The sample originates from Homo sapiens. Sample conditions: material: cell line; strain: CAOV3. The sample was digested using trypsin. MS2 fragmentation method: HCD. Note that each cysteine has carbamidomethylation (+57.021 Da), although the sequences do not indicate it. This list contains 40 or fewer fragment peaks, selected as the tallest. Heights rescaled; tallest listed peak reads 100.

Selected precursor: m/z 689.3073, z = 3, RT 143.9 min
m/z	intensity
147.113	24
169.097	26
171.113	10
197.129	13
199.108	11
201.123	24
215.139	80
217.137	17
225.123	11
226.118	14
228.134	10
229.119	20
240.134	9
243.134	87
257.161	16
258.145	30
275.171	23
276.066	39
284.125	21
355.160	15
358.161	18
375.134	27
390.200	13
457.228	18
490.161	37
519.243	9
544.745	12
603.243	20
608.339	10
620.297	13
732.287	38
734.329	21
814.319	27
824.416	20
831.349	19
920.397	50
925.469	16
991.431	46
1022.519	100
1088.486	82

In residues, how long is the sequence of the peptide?
Residue count: 18.

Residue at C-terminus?
Residue: lysine (K).

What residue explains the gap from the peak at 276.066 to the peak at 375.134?
The interval measures 99.068 and matches valine (V), residue mass 99.068.

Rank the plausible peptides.
1. DCVDIEVFPAGENTEDQK (almost certain)

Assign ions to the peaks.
[(147.11, "y1"), (169.10, "internal PA"), (201.12, "internal DI-CO"), (215.14, "internal IE-CO"), (225.12, "internal IE-H2O"), (226.12, "internal PAG"), (229.12, "internal DI"), (243.13, "internal IE"), (257.16, "y2-H2O"), (258.15, "y2-NH3"), (275.17, "y2"), (276.07, "b2"), (355.16, "internal PAGE"), (358.16, "internal DIE"), (375.13, "b3"), (390.20, "y3"), (457.23, "internal VDIE"), (490.16, "b4"), (519.24, "y4"), (544.75, "y10 2+"), (603.24, "b5"), (620.30, "y5"), (732.29, "b6"), (734.33, "y6"), (831.35, "b7"), (920.40, "y8"), (991.43, "y9"), (1088.49, "y10")]

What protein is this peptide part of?
Leucine-rich repeat flightless-interacting protein 1 (LRRFIP1, Q32MZ4), residues 333 to 350.